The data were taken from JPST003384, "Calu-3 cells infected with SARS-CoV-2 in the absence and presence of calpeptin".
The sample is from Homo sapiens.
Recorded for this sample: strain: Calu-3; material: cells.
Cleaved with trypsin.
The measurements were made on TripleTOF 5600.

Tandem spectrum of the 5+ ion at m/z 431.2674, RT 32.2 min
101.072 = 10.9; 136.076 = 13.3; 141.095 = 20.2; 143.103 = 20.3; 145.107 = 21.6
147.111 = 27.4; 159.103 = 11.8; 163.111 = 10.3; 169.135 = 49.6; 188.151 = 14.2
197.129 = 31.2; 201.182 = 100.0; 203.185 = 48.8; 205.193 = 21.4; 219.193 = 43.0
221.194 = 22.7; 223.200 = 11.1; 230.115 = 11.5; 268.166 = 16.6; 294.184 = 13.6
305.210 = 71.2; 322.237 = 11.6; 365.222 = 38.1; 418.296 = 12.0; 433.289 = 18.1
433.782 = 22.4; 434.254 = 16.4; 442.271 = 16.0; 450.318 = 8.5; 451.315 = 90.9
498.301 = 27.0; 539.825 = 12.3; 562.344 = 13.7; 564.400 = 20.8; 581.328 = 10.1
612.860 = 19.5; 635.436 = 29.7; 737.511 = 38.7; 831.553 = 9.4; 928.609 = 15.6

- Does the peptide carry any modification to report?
  Yes. Modification list: an iTRAQ 8-plex tag on the N-terminus, an iTRAQ 8-plex tag on K1 and an iTRAQ 8-plex tag on K11.

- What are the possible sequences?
  * [iTRAQ8plex]-K[iTRAQ8plex]EETQPPVALK[iTRAQ8plex] (very strong)

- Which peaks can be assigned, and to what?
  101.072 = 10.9 ?; 136.076 = 13.3 ?; 141.095 = 20.2 ?; 143.103 = 20.3 ?; 145.107 = 21.6 ?
147.111 = 27.4 ?; 159.103 = 11.8 ?; 163.111 = 10.3 ?; 169.135 = 49.6 ?; 188.151 = 14.2 ?
197.129 = 31.2 ?; 201.182 = 100.0 ?; 203.185 = 48.8 ?; 205.193 = 21.4 ?; 219.193 = 43.0 ?
221.194 = 22.7 ?; 223.200 = 11.1 ?; 230.115 = 11.5 ?; 268.166 = 16.6 PVA internal; 294.184 = 13.6 ?
305.210 = 71.2 tag ion; 322.237 = 11.6 ?; 365.222 = 38.1 ?; 418.296 = 12.0 ?; 433.289 = 18.1 ?
433.782 = 22.4 b2++; 434.254 = 16.4 ?; 442.271 = 16.0 ?; 450.318 = 8.5 ?; 451.315 = 90.9 y1+
498.301 = 27.0 b3++; 539.825 = 12.3 b4-H2O++; 562.344 = 13.7 ?; 564.400 = 20.8 y2+; 581.328 = 10.1 ?
612.860 = 19.5 ?; 635.436 = 29.7 y3+; 737.511 = 38.7 b1+; 831.553 = 9.4 y5+; 928.609 = 15.6 y6+

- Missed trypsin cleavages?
  Yes; the enzyme missed 1, after K1.

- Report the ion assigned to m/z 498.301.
  The signal at m/z 498.301 is annotated b3++: the first 3 residues (KEE), charge 2+.

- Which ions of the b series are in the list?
  b1, b2 and b3.